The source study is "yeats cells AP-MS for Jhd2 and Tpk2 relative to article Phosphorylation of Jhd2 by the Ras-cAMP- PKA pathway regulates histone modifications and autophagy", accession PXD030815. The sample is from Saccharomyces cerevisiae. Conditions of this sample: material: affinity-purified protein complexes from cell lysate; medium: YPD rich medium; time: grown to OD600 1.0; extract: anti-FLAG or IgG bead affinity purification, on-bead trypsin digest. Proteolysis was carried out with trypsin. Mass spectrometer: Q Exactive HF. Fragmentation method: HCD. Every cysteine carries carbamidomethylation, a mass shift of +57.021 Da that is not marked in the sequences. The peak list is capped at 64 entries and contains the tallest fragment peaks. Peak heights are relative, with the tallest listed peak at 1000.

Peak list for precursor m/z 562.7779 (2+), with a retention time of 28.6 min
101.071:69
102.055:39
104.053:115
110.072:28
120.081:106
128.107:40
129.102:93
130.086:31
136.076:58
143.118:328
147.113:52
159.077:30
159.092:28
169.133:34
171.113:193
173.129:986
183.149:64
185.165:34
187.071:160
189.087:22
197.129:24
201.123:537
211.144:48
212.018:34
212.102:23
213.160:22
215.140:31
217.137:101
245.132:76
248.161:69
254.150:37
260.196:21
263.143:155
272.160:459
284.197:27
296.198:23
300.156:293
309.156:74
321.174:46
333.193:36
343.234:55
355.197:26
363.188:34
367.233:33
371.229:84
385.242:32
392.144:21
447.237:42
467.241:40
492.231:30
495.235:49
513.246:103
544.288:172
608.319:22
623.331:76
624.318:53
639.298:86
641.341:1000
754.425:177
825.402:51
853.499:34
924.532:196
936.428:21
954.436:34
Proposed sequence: GLESVFEDTK
Confidence: 0.99
Close rivals: n/a
Mods: none | Molecular formula: C49H77N11O19 | Backbone bonds with an ion: 7 of 9 | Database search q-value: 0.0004
Peaks accounted for: y1 (147.113), y2 (248.161), y3 (363.188), y4 (492.231), y5 (639.298), y7 (825.402), y8 (954.436), b2 (171.113), b3 (300.156), y1-H2O (129.102), y1-NH3 (130.086), y8-H2O (936.428), a2 (143.118), a3 (272.160), int(FED) (392.144), E immonium (102.055), F immonium (120.081)